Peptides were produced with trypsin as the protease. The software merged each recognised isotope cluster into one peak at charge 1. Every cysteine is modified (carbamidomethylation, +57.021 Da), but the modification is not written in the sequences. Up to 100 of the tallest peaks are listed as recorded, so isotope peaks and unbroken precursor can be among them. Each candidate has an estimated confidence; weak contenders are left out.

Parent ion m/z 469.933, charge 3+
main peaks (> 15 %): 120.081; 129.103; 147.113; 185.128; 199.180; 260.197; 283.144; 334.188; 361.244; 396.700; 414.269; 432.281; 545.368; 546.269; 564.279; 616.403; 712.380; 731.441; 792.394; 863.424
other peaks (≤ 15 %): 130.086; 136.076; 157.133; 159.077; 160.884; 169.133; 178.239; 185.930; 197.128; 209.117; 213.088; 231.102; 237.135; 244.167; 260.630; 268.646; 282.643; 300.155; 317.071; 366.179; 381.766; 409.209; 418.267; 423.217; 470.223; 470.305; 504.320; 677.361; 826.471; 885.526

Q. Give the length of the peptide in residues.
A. 13 amino acid residues.

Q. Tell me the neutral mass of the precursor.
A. Neutral mass: 1406.777 Da; formula: (m/z − 1.00728) × 3.

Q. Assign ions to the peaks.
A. y1-H2O (129.10), y1-NH3 (130.09), y1 (147.11), int. AL-CO (157.13), a2 (169.13), int. AL (185.13), b2 (197.13), b4-H2O 2+ (209.12), int. VH (237.14), y2 (260.20), b5 2+ (282.64), int. LDA (300.16), b3 (334.19), y3 (361.24), b7 2+ (396.70), y4-H2O (414.27), b8-H2O 2+ (423.22), y4 (432.28), y5 (545.37), b5-H2O (546.27), b5 (564.28), y6 (616.40), b6 (677.36), y7 (731.44), b7 (792.39), b8 (863.42)

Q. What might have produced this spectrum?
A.
  PVHTELDALATLK [0.99]

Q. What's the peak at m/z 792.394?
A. m/z 792.394 is b7: the first 7 residues (PVHTELD), charge 1+.

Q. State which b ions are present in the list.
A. b2, b3, b5, b6, b7 and b8.

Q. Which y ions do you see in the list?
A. y1, y2, y3, y4, y5, y6 and y7.

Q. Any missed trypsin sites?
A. It has none.